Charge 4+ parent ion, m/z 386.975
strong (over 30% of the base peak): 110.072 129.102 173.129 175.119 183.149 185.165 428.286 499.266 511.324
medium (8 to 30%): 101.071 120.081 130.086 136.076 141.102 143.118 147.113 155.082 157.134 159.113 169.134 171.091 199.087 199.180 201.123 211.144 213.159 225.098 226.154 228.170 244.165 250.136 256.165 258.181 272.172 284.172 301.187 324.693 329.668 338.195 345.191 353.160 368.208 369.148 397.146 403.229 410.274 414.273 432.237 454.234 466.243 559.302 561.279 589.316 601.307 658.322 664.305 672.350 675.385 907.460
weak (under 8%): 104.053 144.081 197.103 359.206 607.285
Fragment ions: 110.072 [imm(H)]; 129.102 [y1-H2O]; 130.086 [y1-NH3]; 147.113 [y1]; 173.129 [a2]; 201.123 [b2]; 226.154 [y2-H2O]; 244.165 [y2]; 256.165 [y5++]; 301.187 [y3]; 324.693 [y6++]; 359.206 [y7-H2O++]; 368.208 [y7++]; 397.146 [GDSH internal]; 410.274 [b4-H2O]; 414.273 [y4]; 428.286 [b4]; 454.234 [y9++]; 511.324 [y5]; 559.302 [y11++]; 607.285 [PLGDSH internal]; 907.460 [y9]
Best candidate: TVKVPLGDSHPLGPK
How sure: 0.99
Alternatives: none close
Mods: none
Chemical formula: C70H117N19O20
Calculated mass: 1543.8722 Da
Matched intensity: 45%
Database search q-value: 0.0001
Protein match: guanosine-diphosphatase (NCU03713, Q1K7Y7)
Protein positions: 372-386
Species: Neurospora crassa
Residues the ladder does not order: T1-V2, K3-V4, P5-L6, G7-D8

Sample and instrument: Material from Neurospora crassa was analysed. Conditions of this sample: strain: FGSC 2489; genotype: wild type; medium: Vogel's salts, pre-grown on 2% sucrose; treatment: glucomannodextrins; dose: 2 mM; time: 2 minute. The proteins had been digested by trypsin. Measurements were performed with Q Exactive as the instrument.